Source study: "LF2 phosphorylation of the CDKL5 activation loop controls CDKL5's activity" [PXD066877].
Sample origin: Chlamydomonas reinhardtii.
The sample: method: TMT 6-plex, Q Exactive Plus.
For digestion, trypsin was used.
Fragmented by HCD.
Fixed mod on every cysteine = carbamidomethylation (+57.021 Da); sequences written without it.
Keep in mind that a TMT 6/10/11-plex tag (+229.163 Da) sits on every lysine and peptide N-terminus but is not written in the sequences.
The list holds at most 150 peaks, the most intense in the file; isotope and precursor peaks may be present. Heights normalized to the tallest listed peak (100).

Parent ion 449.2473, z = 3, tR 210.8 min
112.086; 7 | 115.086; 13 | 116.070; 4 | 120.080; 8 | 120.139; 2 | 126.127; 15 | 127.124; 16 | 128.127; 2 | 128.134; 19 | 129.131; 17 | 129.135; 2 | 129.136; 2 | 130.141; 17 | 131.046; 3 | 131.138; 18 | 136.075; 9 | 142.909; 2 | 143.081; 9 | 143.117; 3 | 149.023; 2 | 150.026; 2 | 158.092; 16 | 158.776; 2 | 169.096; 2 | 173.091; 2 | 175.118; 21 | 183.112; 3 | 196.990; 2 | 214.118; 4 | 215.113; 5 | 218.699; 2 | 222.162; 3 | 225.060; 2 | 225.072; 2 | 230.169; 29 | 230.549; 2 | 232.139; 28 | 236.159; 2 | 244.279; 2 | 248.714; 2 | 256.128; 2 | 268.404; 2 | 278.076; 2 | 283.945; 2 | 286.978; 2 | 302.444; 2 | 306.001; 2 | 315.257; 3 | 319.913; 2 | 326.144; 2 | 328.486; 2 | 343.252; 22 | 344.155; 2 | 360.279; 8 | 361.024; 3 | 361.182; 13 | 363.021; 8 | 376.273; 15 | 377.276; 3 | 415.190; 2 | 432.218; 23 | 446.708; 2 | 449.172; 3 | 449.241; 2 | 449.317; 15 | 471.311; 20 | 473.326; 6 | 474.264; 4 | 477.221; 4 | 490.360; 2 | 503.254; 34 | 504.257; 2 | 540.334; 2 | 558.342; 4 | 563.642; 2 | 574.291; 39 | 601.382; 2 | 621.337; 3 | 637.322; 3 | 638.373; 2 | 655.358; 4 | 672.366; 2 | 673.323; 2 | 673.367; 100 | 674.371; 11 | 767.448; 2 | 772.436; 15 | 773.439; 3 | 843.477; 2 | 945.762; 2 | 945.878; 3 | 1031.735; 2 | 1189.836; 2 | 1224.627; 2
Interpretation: LQSDVAAAEGR (confidence 99%)
Elemental formula: C53[13C]4H97N16[15N]O20
Theoretical neutral mass: 1344.7200 Da
Mass error: +0.0 ppm
Matched intensity: 75%
Organism: Chlamydomonas reinhardtii
Observed mass: 1344.720 Da
Identified fragments:
112.086 → Imm-R-NH3
115.086 → internal AA-CO
126.127 → reporter
127.124 → reporter
128.127 → reporter
128.134 → reporter
129.131 → reporter
129.135 → reporter
129.136 → reporter
130.141 → reporter
131.138 → reporter
143.081 → internal AA
158.092 → y_1-NH3
175.118 → y_1
214.118 → internal AAA
215.113 → y_2-NH3
230.169 → intact tag
232.139 → y_2
315.257 → a_1
343.252 → b_1
344.155 → y_3-NH3
361.182 → y_3
415.190 → y_4-NH3
432.218 → y_4
471.311 → b_2
503.254 → y_5
504.257 → y_5 13C
540.334 → b_3-H2O
558.342 → b_3
574.291 → y_6
655.358 → b_4-H2O
673.367 → b_4
674.371 → b_4 13C
772.436 → b_5
773.439 → b_5 13C
843.477 → b_6